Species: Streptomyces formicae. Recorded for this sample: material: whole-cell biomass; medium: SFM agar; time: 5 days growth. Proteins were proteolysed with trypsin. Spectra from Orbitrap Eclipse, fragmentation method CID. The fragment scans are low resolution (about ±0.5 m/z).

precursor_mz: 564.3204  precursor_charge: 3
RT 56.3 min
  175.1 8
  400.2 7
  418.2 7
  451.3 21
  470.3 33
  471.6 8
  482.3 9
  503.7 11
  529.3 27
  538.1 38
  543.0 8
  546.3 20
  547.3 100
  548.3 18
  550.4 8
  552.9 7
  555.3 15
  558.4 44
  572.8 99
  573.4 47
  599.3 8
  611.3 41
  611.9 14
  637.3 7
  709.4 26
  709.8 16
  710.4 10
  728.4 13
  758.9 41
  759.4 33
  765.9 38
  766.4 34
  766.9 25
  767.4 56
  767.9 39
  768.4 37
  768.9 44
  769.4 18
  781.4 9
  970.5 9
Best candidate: [+304.2071]-LEPYREEPVVR, 99%
PTMs: a TMTpro tag on the N-terminus; Formula: C70[13C]7H124N18[15N]2O22; Intensity explained: 46%; Species: Streptomyces formicae; Residues the ladder does not order: P3-R5, P8-V9
Identified fragments:
  175.1 8 y1
  400.2 7 n/a
  418.2 7 b1
  451.3 21 n/a
  470.3 33 y4
  471.6 8 n/a
  482.3 9 b5++
  503.7 11 n/a
  529.3 27 b2-H2O
  538.1 38 n/a
  543.0 8 n/a
  546.3 20 n/a
  547.3 100 b2
  548.3 18 b2 13C
  550.4 8 n/a
  552.9 7 n/a
  555.3 15 n/a
  558.4 44 precursor-H2O+++
  572.8 99 y9++
  573.4 47 n/a
  599.3 8 y5
  611.3 41 b7++
  611.9 14 n/a
  637.3 7 y10++
  709.4 26 b9++
  709.8 16 n/a
  710.4 10 n/a
  728.4 13 y6
  758.9 41 b10++
  759.4 33 n/a
  765.9 38 n/a
  766.4 34 n/a
  766.9 25 n/a
  767.4 56 n/a
  767.9 39 n/a
  768.4 37 n/a
  768.9 44 n/a
  769.4 18 n/a
  781.4 9 n/a
  970.5 9 n/a